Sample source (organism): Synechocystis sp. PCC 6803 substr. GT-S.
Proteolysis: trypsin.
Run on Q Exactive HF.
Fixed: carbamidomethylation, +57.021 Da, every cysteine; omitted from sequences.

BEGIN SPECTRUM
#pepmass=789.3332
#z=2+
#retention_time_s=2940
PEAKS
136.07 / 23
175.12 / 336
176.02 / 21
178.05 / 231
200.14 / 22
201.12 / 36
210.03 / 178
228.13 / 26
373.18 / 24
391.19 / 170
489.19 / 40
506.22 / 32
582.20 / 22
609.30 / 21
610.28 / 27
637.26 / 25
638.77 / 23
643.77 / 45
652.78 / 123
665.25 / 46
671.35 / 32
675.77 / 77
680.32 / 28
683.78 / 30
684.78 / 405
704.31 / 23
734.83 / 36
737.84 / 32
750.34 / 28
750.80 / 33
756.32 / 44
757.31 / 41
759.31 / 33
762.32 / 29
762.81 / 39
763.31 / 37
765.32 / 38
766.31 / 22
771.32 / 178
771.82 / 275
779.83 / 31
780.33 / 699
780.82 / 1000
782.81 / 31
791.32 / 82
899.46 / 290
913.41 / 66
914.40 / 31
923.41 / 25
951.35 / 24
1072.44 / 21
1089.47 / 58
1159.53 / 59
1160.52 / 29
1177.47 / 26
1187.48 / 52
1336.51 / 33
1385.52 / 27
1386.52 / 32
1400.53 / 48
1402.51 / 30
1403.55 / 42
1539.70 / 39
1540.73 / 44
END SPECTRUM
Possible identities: {"QVLGNDYIMDSER, carrying a calcium ion in place of two protons (+37.947 Da) at an undetermined site": 0.90}
Protein: Phycobilisome 32.1 kDa linker polypeptide, phycocyanin-associated, rod 1 (cpcC1, P73203)
Organism: Synechocystis sp.
Precursor neutral mass: 1576.652 Da
Peak identities: parent-NH3(2+) 780.82; parent-H2O(2+) 780.33; y1 175.12; y3 391.19; y11(2+) 675.77; y7 913.41; b10 1187.48; b6 665.25; b12 1403.55; y4-NH3 489.19; y4 506.22; b12-NH3 1386.52; y6 750.34; b12-H2O 1385.52; b2 228.13; y5 637.26; b8-H2O 923.41; y3-H2O 373.18; immonium Y 136.07; y9-NH3(2+) 582.20; a2 200.14; b9 1072.44